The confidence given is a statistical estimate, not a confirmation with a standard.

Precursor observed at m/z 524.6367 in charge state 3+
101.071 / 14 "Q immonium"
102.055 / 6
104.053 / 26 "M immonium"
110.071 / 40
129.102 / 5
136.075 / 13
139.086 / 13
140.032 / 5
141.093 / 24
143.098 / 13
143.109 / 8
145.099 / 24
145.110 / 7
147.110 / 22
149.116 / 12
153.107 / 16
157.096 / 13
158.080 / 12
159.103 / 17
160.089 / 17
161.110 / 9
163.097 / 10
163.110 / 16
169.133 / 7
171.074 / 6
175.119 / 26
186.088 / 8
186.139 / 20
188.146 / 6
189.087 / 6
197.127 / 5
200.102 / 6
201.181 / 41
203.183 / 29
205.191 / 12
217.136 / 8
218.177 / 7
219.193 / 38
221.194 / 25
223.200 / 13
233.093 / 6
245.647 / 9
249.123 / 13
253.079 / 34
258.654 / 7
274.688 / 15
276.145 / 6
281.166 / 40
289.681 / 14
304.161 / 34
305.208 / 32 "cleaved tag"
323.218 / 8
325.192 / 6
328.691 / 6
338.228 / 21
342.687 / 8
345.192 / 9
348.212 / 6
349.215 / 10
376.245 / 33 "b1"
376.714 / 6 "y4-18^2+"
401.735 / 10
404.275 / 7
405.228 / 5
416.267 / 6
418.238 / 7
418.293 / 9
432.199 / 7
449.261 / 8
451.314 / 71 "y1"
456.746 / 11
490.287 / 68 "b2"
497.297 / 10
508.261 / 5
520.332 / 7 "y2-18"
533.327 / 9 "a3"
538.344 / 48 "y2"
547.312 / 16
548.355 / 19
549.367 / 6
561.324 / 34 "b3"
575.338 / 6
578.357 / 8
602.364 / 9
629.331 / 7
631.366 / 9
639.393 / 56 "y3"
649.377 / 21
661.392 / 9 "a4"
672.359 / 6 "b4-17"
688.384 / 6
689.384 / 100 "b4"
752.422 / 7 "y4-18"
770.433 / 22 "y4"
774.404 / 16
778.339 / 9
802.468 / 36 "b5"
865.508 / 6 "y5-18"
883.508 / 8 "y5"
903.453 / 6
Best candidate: (+304.21)-ANAQLMTSK(+304.21) (prob. 99%)
Molecular formula: C53[13C]14H118N18[15N]2O20S
Calculated mass: 1570.8962 Da
Error: -5.1 ppm
Share of listed intensity explained: 37%
Backbone bonds with an ion: 8 of 8
Protein: Putative adenosine deaminase CECR1-like (C7M84_016425, A0A3R7MMM0)
Protein's organism: Penaeus vannamei
Precursor neutral mass: 1570.888 Da
Residues whose order the peaks leave open: none

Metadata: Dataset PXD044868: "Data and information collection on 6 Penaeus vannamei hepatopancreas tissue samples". The sample under study is from Penaeus vannamei. enzyme=trypsin. The peptides were measured on Q Exactive HF.